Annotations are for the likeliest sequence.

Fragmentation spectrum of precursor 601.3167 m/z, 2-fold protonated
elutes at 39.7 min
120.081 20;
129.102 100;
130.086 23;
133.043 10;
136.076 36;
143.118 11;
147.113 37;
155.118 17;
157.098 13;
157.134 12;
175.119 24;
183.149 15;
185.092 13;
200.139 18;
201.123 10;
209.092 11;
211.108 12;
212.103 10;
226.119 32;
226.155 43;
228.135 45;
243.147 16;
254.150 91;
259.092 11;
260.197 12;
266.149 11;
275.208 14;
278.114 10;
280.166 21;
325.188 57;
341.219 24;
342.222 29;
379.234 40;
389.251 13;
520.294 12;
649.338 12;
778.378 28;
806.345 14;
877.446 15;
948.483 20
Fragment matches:
* 129.10 = y_1-H2O
* 130.09 = y_1-NH3
* 147.11 = y_1
* 226.16 = a_2
* 254.15 = b_2
* 275.21 = y_2
* 325.19 = b_3
* 389.25 = y_3
* 520.29 = y_4
* 649.34 = y_5
* 778.38 = y_6
* 877.45 = y_7
* 948.48 = y_8
ID: (+26)-INAVEEMNKK [strong]
Theoretical neutral mass: 1200.6173 Da | Precursor error: +1.3 ppm | Intensity explained: 48% | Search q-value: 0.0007 | Protein match: Iron compound ABC transporter, periplasmic iron compound-binding protein, putative (TDE_0748, Q73PP9) | Neutral mass: 1200.619 Da | Residues the ladder does not order: I1-N2

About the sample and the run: Species sampled: Treponema denticola ATCC 35405. Sample details: strain: ATCC 35405. Digestion enzyme: trypsin. Mass spectrometer Q Exactive, fragmentation HCD.